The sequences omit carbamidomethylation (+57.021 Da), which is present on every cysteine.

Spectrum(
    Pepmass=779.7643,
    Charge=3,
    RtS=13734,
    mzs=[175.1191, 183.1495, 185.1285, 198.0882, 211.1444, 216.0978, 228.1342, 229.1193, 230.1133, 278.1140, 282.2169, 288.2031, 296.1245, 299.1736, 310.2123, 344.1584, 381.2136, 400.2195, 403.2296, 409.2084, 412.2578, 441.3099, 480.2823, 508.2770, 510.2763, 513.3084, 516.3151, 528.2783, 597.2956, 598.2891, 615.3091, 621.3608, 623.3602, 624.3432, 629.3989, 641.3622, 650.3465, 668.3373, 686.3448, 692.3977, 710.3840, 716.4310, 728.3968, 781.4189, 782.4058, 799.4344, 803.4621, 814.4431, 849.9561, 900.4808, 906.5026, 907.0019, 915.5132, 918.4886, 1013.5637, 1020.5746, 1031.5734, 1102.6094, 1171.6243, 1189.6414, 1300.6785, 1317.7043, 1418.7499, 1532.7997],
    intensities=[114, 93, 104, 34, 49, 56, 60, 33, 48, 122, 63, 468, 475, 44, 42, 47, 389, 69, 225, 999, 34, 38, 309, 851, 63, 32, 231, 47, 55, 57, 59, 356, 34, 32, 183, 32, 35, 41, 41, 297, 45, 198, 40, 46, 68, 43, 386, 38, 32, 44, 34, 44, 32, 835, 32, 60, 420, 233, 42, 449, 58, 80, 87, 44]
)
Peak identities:
y1: 175.12
y2: 288.20
y3: 403.23
y4: 516.32
y5: 629.40
y6: 716.43
y7: 803.46
y8: 918.49
y9: 1031.57
y10: 1102.61
y11: 1189.64
y12: 1317.70
y13: 1418.75
y14: 1532.80
b3: 296.12
b4: 409.21
b5: 508.28
b6: 621.36
b7: 692.40
b10: 1020.57
y8-H2O: 900.48
y9-H2O: 1013.56
y11-H2O: 1171.62
y12-NH3: 1300.68
y12-H2O++: 650.35
y15-H2O++: 814.44
y16-H2O++: 849.96
y17-H2O++: 906.50
b3-H2O: 278.11
a4: 381.21
a5: 480.28
PL-CO internal: 183.15
LA internal: 185.13
NT-H2O internal: 198.09
PL internal: 211.14
NT internal: 216.10
LN internal: 228.13
ID internal: 229.12
TQ internal: 230.11
ALN internal: 299.17
PLV internal: 310.21
NTQ internal: 344.16
ALNT internal: 400.22
LALN internal: 412.26
y17-H2O++ iso1: 907.00
What it could be:
1) [Gln->pyro-Glu]-QSPLVLALNTQSAIDSSLIDLR (confidence 0.99)
Precursor mass error: +5.3 ppm
Intensity explained: 91%
Backbone bonds with an ion: 19 of 21
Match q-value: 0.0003
Neutral mass: 2336.271 Da
Order taken from the database: Q1-P3

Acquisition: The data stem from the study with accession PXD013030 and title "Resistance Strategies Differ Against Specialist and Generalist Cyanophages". Proteins were cut into peptides with trypsin. Measured on Q Exactive (HCD).